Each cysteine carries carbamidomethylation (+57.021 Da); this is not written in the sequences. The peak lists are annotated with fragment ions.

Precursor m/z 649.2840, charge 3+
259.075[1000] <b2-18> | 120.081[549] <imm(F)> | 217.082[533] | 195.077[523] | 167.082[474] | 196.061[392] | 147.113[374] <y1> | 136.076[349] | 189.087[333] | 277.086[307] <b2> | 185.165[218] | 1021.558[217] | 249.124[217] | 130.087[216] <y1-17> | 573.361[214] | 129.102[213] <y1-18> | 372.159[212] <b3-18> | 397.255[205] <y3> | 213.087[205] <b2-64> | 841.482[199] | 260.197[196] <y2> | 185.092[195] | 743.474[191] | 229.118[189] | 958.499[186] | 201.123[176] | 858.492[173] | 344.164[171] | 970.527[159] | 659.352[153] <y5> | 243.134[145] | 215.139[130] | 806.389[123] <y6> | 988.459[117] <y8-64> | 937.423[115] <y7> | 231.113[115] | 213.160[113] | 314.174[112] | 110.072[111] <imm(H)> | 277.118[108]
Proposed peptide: EM(+15.99)IVEFEDMM(+15.99)FDHLK (good, 95%)
Precursor mass error: -0.3 ppm; Explained intensity: 41%; Measured neutral mass: 1944.830 Da

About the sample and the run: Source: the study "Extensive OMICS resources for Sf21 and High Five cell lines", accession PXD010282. Organisms in this study: Spodoptera frugiperda and Trichoplusia ni. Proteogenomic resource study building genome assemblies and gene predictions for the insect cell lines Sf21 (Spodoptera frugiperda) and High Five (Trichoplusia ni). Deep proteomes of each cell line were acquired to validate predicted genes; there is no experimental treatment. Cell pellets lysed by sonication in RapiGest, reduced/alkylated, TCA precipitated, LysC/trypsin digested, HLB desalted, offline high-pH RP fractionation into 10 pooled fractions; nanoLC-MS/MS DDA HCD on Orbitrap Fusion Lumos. The sample: strain: Sf21; material: cells; extract: tryptic peptides, high pH reversed-phase prefractionated; method: MaxQuant Andromeda peak list, HCD FTMS. Protein cleavage by trypsin. Where isotope peaks gave a fragment's charge, it was converted to its singly charged m/z.